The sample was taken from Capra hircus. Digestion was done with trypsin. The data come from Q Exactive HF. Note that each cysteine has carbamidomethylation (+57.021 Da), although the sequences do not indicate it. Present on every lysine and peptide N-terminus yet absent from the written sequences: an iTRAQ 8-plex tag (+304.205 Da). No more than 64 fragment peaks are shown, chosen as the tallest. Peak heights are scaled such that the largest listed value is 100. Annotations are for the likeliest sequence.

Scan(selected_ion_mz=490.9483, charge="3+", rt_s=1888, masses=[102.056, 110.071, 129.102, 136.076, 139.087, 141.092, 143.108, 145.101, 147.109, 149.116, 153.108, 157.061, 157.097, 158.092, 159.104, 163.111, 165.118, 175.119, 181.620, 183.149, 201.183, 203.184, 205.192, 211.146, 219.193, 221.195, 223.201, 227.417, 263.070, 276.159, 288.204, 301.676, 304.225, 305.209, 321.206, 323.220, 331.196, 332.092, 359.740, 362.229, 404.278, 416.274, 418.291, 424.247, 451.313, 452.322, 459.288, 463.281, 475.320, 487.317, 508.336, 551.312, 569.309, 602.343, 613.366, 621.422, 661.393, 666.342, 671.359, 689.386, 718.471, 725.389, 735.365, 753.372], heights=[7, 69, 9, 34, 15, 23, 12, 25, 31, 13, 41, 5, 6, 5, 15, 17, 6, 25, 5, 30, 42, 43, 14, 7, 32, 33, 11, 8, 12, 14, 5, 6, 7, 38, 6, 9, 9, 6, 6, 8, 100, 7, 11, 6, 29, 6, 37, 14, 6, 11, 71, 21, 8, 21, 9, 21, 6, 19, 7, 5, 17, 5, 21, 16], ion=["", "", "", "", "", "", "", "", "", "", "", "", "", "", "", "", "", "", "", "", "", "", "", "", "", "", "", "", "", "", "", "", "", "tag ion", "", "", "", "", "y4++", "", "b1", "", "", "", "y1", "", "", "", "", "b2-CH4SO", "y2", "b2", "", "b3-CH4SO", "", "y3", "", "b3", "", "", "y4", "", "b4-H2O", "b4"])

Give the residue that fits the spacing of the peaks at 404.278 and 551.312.
The residue matching the gap of 147.034 is methionine (M) with oxidation, residue mass 147.035.

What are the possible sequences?
VM(+15.99)DSPLGK
Conf.: 99%
Lower-ranked matches: -

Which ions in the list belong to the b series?
b1, b2, b3 and b4.

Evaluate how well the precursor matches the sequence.
Since the calculated m/z is 490.9531, the error works out to -9.7 ppm.